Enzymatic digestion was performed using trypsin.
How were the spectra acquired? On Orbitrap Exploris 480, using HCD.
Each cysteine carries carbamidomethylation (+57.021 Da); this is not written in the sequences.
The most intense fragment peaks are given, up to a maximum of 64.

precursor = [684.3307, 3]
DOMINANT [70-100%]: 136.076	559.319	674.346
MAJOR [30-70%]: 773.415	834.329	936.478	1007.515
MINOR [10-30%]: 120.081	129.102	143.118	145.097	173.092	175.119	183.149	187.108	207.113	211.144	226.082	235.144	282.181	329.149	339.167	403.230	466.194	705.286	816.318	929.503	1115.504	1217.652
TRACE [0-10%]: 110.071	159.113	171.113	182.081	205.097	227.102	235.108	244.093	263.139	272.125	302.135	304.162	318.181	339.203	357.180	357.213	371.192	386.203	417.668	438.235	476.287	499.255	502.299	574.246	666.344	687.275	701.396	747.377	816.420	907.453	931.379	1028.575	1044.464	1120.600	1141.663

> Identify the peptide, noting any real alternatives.
TAESQGMEPLAYVDGVVER
Estimated probability: 99%

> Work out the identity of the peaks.
136.08 = immonium Y, 145.10 = a2, 173.09 = b2, 175.12 = y1, 183.15 = internal PL-CO, 207.11 = internal AY-CO, 211.14 = internal PL, 227.10 = internal EP, 235.11 = internal AY, 235.14 = internal YV-CO, 263.14 = internal YV, 272.13 = internal VDG, 282.18 = internal PLA, 302.14 = b3, 304.16 = y2, 371.19 = internal VDGV, 386.20 = y3-NH3, 403.23 = y3, 502.30 = y4, 559.32 = y5, 574.25 = b6, 674.35 = y6, 687.28 = b7-H2O, 705.29 = b7, 773.42 = y7, 816.32 = b8-H2O, 834.33 = b8, 931.38 = b9, 936.48 = y8, 1007.52 = y9, 1044.46 = b10, 1115.50 = b11, 1120.60 = y10, 1217.65 = y11

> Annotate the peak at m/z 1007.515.
m/z 1007.515 is labelled y9, which refers to the last 9 residues (AYVDGVVER), charge 1+.

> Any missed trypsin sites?
It has none.

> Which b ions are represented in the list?
b2, b3, b6, b7, b8, b9, b10 and b11.